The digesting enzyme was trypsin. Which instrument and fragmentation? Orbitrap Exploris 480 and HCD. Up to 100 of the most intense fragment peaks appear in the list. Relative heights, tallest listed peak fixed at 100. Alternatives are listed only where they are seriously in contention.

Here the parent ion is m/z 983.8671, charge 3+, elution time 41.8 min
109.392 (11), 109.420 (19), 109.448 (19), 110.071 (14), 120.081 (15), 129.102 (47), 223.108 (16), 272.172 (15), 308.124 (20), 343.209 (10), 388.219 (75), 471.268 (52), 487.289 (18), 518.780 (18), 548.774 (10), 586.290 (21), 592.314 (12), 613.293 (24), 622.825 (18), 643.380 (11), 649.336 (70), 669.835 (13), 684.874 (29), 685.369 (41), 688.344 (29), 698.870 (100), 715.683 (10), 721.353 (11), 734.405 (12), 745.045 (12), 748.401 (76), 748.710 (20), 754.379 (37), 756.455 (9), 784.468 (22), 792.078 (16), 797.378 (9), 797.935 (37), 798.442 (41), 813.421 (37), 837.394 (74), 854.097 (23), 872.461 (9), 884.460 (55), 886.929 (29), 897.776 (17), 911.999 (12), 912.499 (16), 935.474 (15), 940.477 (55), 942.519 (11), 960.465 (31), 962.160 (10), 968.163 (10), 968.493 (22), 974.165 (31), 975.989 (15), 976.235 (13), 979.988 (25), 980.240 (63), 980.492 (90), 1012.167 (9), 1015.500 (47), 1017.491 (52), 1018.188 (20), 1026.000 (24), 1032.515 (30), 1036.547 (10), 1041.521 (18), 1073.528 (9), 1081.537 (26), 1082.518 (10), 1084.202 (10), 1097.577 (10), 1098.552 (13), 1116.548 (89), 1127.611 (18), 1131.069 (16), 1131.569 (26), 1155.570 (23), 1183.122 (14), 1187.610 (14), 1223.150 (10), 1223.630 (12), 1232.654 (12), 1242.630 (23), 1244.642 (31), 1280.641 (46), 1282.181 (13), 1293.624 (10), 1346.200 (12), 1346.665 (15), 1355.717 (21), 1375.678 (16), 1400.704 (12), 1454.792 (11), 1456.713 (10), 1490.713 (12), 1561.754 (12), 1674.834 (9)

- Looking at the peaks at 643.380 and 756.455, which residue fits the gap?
  Measured gap 113.075 versus residue mass 113.084: a match to leucine or isoleucine (L/I).

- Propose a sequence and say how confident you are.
  TRVSQVIHDFNVVVIDGGAADLGVVPGSK (confidence 99%)

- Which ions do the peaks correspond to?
  110.07: imm H | 120.08: imm F | 129.10: y1-H2O | 343.21: int(RVS) | 388.22: y4 | 471.27: int(RVSQ) | 487.29: y5 | 518.78: b9 2+ | 592.31: b10 2+ | 643.38: y7 | 649.34: b11 2+ | 669.84: y15-NH3 2+ | 698.87: b12 2+ | 748.40: b13 2+ | 756.46: y8 | 784.47: b7 | 797.94: b14 2+ | 798.44: b14 2+ iso1 | 912.00: b16 2+ | 912.50: b16 2+ iso1 | 942.52: y10 | 1036.55: b9 | 1097.58: b21 2+ | 1127.61: y13 | 1223.15: b24-H2O 2+ | 1223.63: b24-NH3 2+ | 1242.63: y14 | 1244.64: y25-H2O 2+ | 1280.64: b11-NH3 | 1355.72: y15 | 1454.79: y16